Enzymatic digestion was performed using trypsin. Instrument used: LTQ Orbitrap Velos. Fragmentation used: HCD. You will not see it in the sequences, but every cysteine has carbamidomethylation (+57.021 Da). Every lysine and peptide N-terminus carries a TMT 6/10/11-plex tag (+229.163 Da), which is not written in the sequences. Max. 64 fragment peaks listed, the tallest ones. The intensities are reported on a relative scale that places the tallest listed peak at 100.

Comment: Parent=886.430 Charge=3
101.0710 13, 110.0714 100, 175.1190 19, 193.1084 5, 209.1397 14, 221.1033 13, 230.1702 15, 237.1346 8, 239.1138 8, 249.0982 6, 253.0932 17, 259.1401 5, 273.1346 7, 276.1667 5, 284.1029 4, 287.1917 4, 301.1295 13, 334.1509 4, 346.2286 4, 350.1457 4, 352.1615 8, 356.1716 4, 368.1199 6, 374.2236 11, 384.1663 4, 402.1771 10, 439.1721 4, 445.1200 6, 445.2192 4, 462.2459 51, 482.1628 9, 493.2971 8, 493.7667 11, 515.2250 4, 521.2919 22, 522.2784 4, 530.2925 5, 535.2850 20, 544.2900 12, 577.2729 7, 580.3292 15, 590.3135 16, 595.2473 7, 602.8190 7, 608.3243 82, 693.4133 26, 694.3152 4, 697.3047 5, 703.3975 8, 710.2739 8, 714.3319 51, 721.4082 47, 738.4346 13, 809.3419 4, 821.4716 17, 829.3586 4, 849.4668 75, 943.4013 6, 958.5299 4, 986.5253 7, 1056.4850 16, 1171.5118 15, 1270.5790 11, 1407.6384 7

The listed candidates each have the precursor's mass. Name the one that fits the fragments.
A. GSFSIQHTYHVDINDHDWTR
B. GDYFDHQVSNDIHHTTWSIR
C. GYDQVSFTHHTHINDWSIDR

Option A.

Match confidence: near certain
Annotated peaks:
| m/z | ion |
|---|---|
| 101.0710 | immonium Q |
| 110.0714 | immonium H |
| 175.1190 | y1+ |
| 209.1397 | int(HV-CO) |
| 221.1033 | int(HT-H2O) |
| 230.1702 | whole tag |
| 237.1346 | int(HV) |
| 239.1138 | int(HT) |
| 253.0932 | int(DH) |
| 259.1401 | y2-NH3+ |
| 273.1346 | int(YH-CO) |
| 276.1667 | y2+ |
| 287.1917 | b1+ |
| 301.1295 | int(YH) |
| 346.2286 | a2+ |
| 352.1615 | int(HVD) |
| 368.1199 | int(DHD) |
| 374.2236 | b2+ |
| 384.1663 | int(HTY-H2O) |
| 402.1771 | int(HTY) |
| 439.1721 | int(HDW) |
| 445.2192 | y3-NH3+ |
| 462.2459 | y3+ |
| 482.1628 | int(NDHD) |
| 493.2971 | a3+ |
| 493.7667 | b7++ |
| 515.2250 | int(YHVD) |
| 521.2919 | b3+ |
| 535.2850 | b8-H2O++ |
| 544.2900 | b8++ |
| 577.2729 | y4+ |
| 580.3292 | a4+ |
| 590.3135 | b4-H2O+ |
| 608.3243 | b4+ |
| 693.4133 | a5+ |
| 697.3047 | y5-NH3+ |
| 703.3975 | b5-H2O+ |
| 714.3319 | y5+ |
| 721.4082 | b5+ |
| 821.4716 | a6+ |
| 829.3586 | y6+ |
| 849.4668 | b6+ |
| 943.4013 | y7+ |
| 958.5299 | a7+ |
| 986.5253 | b7+ |
| 1056.4850 | y8+ |
| 1171.5118 | y9+ |
| 1270.5790 | y10+ |
| 1407.6384 | y11+ |